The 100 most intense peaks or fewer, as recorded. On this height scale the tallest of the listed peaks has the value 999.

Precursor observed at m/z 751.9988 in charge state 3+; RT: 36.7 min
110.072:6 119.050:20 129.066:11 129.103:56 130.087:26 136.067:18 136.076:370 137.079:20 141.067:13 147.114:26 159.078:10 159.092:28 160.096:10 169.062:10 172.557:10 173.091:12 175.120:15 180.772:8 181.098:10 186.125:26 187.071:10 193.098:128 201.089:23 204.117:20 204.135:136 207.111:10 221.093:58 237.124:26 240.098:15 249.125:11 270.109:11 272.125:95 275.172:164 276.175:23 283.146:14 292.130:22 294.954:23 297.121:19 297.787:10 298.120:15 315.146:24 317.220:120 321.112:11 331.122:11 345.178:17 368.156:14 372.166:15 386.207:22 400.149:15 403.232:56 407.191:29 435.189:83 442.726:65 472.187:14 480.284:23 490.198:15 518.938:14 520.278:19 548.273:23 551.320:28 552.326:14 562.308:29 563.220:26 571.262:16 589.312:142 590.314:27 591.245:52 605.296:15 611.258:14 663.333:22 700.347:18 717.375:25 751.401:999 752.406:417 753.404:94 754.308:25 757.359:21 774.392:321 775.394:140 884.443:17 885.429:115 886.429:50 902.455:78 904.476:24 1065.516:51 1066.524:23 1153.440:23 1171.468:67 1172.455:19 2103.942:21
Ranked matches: {"GYGTETYSDGGTYQGQWQAGK": "high"}
Elemental formula: C98H136N26O36; Monoisotopic mass: 2252.9611 Da; Bond coverage: 10 of 20; Species: Homo sapiens; Order taken from the database: G1-Y2, G3-T12
Ion assignments: 147.114 is y1+ | 204.135 is y2+ | 275.172 is y3+ | 403.232 is y4+ | 589.312 is y5+ | 717.375 is y6+ | 774.392 is y7+ | 902.455 is y8+ | 1065.516 is y9+ | 221.093 is b2+ | 129.103 is y1-H2O+ | 130.087 is y1-NH3+ | 186.125 is y2-H2O+ | 386.207 is y4-NH3+ | 700.347 is y6-NH3+ | 757.359 is y7-NH3+ | 885.429 is y8-NH3+ | 490.198 is b5-H2O+ | 591.245 is b6-H2O+ | 754.308 is b7-H2O+ | 1171.468 is b12-H2O+ | 193.098 is a2+ | 129.066 is int(AG) | 141.067 is int(GT-H2O) | 159.078 is int(GT) | 292.130 is int(YQ) | 315.146 is int(QW) | 372.166 is int(GQW) | 136.076 is immonium Y | 159.092 is immonium W | 137.079 is immonium Y iso1 | 276.175 is y3+ iso1 | 590.314 is y5+ iso1 | 775.394 is y7+ iso1 | 886.429 is y8-NH3+ iso1 | 1066.524 is y9+ iso1

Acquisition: Species of origin: Homo sapiens. The method of fragmentation was HCD.